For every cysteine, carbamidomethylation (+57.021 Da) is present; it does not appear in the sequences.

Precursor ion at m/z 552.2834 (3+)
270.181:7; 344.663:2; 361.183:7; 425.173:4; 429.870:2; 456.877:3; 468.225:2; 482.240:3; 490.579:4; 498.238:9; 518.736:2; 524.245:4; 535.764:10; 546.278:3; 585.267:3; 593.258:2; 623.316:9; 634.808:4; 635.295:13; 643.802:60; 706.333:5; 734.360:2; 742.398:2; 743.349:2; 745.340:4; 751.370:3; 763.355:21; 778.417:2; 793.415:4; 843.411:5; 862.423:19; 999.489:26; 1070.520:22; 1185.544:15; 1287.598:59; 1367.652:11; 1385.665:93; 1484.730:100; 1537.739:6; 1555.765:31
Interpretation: VAVVTDAHVGAHHGER
Conf.: 0.99
Competing matches: nothing close
Chemical formula: C70H111N25O22 | Monoisotopic mass: 1653.8336 Da | Error: -3.1 ppm | Explained intensity: 81% | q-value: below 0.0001 | From protein: 3-dehydroquinate synthase (aroB, B8H332) | Protein positions: 40-55 | Stretches of unproven order: G14-R16
Ion assignments:
1484.730: y14+
1385.665: y13+
643.802: y12++
1555.765: y15+
999.489: y9+
1070.520: y10+
763.355: y7+
862.423: y8+
1185.544: y11+
635.295: y5+
1367.652: y13-H2O+
535.764: y10++
498.238: y4+
270.181: b3+
361.183: y3+
1537.739: y15-H2O+
706.333: y6+
745.340: y7-H2O+
425.173: int(TDAH)
793.415: b8+
546.278: parent-H2O+++
734.360: y14-NH3++
344.663: y6-H2O++

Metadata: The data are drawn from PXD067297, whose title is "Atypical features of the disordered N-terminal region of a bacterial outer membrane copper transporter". Taxon: Caulobacter vibrioides NA1000. Experimental condition: strain: NA1000; medium: PYE. Proteins were digested with trypsin. For these measurements the instrument was timsTOF Pro.